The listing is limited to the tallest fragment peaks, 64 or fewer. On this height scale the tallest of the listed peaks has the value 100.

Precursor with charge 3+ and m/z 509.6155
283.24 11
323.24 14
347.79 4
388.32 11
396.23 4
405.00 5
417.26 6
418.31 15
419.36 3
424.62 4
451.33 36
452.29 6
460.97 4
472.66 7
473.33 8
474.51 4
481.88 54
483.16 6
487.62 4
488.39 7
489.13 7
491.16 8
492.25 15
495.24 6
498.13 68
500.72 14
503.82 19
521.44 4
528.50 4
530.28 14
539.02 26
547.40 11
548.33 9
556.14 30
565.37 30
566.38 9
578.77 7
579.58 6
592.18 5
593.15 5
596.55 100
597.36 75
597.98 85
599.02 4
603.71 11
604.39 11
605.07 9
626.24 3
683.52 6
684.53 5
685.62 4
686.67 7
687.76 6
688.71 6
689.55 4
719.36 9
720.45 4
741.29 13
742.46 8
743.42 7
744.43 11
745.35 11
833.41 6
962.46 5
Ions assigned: y1 451.33 | y2 565.37 | y2 2+ 283.24 | b1 418.31 | b2 547.40 | b3 604.39 | b4 719.36 | b5 833.41 | b5 2+ 417.26 | b6 962.46 | b6 2+ 481.88 | b7 2+ 539.02 | prec-H2O 3+ 503.82 | b1 isotope 419.36 | y1 isotope 452.29 | y2 isotope 566.38 | b4 isotope 720.45
Candidates:
1. (tmtpro)-IEGDNENK(tmtpro) - almost certain, 99%
Mods: a TMTpro tag on the N-terminus and a TMTpro tag on K8
Molecular formula: C52[13C]14H109N13[15N]4O23
Theoretical neutral mass: 1525.8233 Da
Error: +0.9 ppm
Bonds covered: 7 of 7
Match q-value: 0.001
Observed mass: 1525.825 Da
Order not fixed by the main ion series: none

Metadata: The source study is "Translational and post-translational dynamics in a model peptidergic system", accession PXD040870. Biological source: Rattus norvegicus. Recorded for this sample: strain: Sprague Dawley; material: supraoptic nucleus (neuronal cell bodies); group: treatments mixed within TMT plex: control and 48 h water deprivation; fraction: 13. Peptides were generated by digestion with trypsin. Setup: Orbitrap Fusion Lumos, CID. Fragments were measured at unit resolution, so match them within 0.5 m/z.